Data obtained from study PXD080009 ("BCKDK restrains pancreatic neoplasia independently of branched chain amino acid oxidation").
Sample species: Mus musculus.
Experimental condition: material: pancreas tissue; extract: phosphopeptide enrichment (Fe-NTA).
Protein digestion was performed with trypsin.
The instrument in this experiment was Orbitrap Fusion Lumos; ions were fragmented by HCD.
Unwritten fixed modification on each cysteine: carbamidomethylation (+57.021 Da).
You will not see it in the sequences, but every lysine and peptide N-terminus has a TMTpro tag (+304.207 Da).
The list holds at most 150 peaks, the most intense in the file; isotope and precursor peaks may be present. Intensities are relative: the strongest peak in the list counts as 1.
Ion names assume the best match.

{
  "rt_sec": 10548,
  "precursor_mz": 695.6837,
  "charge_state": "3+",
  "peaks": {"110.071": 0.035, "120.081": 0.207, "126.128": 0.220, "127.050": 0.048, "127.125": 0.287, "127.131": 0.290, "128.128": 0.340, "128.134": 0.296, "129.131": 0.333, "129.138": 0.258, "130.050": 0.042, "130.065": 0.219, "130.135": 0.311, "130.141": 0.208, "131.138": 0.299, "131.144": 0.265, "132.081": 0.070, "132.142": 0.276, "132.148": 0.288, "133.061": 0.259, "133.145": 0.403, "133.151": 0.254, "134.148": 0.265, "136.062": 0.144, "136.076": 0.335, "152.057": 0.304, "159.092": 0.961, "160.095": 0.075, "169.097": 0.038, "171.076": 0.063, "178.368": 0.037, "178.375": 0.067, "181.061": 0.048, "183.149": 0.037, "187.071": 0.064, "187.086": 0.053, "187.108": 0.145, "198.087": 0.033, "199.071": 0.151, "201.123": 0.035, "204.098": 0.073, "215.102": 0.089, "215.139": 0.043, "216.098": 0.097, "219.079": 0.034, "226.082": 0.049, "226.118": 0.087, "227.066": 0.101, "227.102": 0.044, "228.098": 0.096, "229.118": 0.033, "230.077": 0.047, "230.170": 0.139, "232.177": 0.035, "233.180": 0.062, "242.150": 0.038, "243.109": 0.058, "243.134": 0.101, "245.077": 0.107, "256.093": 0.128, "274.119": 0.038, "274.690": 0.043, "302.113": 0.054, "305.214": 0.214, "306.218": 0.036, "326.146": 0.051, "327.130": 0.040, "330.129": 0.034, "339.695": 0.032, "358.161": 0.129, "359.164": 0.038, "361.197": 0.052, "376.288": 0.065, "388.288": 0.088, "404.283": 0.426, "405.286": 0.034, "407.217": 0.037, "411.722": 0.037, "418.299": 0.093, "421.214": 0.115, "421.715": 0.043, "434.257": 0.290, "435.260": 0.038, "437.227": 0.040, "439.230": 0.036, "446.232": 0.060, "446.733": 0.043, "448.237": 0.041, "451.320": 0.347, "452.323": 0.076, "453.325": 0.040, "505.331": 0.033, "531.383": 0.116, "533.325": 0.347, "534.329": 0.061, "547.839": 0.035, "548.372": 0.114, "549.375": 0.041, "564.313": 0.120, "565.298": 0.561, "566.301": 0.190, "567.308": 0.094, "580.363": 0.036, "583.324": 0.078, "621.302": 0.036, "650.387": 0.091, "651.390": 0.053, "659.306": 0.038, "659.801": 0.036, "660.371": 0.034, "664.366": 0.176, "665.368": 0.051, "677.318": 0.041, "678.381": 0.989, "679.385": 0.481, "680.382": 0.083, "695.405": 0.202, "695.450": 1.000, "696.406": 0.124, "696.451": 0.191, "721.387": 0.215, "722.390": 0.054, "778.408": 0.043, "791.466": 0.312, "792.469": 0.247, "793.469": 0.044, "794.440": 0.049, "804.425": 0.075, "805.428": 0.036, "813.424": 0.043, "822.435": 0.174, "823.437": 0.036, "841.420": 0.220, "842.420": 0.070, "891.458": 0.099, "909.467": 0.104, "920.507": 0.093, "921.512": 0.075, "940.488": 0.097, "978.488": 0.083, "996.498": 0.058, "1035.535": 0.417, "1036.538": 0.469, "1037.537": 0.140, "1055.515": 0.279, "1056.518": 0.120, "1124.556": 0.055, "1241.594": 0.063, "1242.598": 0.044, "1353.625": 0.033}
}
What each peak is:
m/z 126.128: tag reporter
m/z 127.125: tag reporter
m/z 127.131: tag reporter
m/z 128.128: tag reporter
m/z 128.134: tag reporter
m/z 129.131: tag reporter
m/z 129.138: tag reporter
m/z 130.135: tag reporter
m/z 130.141: tag reporter
m/z 131.138: tag reporter
m/z 131.144: tag reporter
m/z 132.142: tag reporter
m/z 132.148: tag reporter
m/z 133.145: tag reporter
m/z 133.151: tag reporter
m/z 134.148: tag reporter
m/z 136.076: Imm-Y
m/z 159.092: Imm-W
m/z 160.095: Imm-W isotope
m/z 187.071: y2-NH3+
m/z 204.098: y2+
m/z 305.214: intact tag
m/z 306.218: intact tag isotope
m/z 376.288: a1+
m/z 404.283: b1+
m/z 405.286: b1+ isotope
m/z 564.313: b2+
m/z 813.424: a4+
m/z 841.420: b4+
m/z 842.420: b4+ isotope
m/z 940.488: b5+
m/z 1055.515: b6+
m/z 1056.518: b6+ isotope
m/z 1241.594: b7+
m/z 1242.598: b7+ isotope
Best match: VCNYVDWIQNTIAAN, 99%
Chemical formula: C86[13C]7H142N22[15N]2O28S; Calculated mass: 2084.0322 Da; Precursor error: -1.4 ppm; Matched intensity: 37%; Bonds covered: 7 of 14; Neutral mass: 2084.029 Da; Residues whose order the peaks leave open: N3-Y4, I8-A13, A14-N15